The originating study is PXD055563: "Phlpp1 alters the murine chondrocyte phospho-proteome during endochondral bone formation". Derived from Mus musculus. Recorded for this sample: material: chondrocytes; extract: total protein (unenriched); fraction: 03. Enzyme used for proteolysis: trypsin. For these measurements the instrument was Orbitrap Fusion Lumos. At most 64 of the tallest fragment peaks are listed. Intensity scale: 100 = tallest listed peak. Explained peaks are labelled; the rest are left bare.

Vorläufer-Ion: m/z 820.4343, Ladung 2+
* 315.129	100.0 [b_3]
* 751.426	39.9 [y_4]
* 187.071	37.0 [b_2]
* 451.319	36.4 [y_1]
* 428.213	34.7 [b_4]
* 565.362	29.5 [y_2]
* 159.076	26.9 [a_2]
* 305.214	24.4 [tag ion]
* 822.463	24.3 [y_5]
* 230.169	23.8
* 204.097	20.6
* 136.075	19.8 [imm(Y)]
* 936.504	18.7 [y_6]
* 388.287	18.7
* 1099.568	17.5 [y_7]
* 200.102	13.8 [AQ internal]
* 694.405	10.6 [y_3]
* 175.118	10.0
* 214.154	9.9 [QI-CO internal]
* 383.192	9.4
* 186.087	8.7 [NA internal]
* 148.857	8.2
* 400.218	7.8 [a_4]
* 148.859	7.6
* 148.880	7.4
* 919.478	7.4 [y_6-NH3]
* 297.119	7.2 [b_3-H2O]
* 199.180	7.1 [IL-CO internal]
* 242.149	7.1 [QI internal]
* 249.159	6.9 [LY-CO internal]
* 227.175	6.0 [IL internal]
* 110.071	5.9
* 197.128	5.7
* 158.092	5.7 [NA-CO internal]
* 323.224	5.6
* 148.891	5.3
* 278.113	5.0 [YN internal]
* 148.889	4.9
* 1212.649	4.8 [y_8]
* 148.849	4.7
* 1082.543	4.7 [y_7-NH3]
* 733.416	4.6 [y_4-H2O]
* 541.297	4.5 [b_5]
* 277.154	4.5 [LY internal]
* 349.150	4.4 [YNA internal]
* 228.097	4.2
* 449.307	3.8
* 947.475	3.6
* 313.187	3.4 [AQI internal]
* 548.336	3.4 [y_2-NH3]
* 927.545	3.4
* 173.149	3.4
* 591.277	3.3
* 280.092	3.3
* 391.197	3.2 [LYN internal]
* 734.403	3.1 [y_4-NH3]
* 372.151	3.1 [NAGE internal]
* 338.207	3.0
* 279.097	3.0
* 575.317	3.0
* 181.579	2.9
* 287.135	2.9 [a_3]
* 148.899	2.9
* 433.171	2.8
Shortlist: {"DAQILYNAGENK(tmtpro)": "very strong"}
Modified residues: a TMTpro tag on K12
Chemical formula: C65[13C]7H115N17[15N]2O24
Calculated monoisotopic mass: 1638.8538 Da
Precursor mass error: +0.2 ppm
Explained intensity: 76%
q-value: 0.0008
Source protein: Annexin A3 (Anxa3, O35639)
Location: 178-189
Neutral mass: 1638.854 Da